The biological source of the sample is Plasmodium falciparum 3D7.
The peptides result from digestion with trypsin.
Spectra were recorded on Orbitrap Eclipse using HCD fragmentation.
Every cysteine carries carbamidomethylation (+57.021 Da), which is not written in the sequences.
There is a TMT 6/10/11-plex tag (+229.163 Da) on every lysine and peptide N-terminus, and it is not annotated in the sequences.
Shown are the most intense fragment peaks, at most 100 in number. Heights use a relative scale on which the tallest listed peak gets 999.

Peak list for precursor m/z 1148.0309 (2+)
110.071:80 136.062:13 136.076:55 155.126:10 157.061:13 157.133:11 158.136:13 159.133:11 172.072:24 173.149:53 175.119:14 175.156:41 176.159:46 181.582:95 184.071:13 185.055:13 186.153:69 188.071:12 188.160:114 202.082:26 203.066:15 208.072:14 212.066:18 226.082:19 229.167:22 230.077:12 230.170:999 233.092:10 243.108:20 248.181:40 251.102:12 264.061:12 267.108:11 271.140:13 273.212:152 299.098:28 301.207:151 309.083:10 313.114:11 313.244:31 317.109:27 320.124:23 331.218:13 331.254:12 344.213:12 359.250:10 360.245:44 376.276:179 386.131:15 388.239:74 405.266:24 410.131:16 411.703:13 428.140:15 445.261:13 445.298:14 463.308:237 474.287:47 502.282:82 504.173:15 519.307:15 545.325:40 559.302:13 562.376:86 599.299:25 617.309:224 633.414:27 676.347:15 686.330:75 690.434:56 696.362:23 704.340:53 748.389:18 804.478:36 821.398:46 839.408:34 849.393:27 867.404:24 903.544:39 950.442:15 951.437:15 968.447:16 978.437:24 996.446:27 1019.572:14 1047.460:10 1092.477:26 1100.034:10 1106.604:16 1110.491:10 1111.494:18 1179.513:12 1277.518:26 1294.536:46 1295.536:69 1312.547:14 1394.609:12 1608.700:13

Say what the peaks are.
136.076: imm Y
172.072: NG internal
184.071: SN-H2O internal
185.055: DS-H2O internal
202.082: SN internal
203.066: DS internal
230.077: ND internal
230.170: intact tag
233.092: SY-H2O internal
243.108: NGA internal
251.102: SY internal
271.140: VNG internal
273.212: a(1)
299.098: SND-H2O internal
301.207: b(1)
317.109: SND internal
359.250: y(1)-NH3
360.245: a(2)
376.276: y(1)
388.239: b(2)
445.298: y(2)-H2O
463.308: y(2)
474.287: a(3)
502.282: b(3)
562.376: y(3)
599.299: b(4)-H2O
617.309: b(4)
633.414: y(4)
676.347: a(5)
686.330: b(5)-H2O
690.434: y(5)
704.340: b(5)
804.478: y(6)
839.408: a(6)
849.393: b(6)-H2O
867.404: b(6)
903.544: y(7)
968.447: a(7)
978.437: b(7)-H2O
996.446: b(7)
1092.477: b(8)-H2O
1110.491: b(8)
1179.513: b(9)-H3PO4
1294.536: b(10)-H3PO4
1295.536: b(10)-H3PO4+i

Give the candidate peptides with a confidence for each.
ASNDSYENS(ph)DVNGAVSK
Estimated confidence: firm, 99%

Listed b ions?
b1, b2, b3, b4, b5, b6, b7 and b8.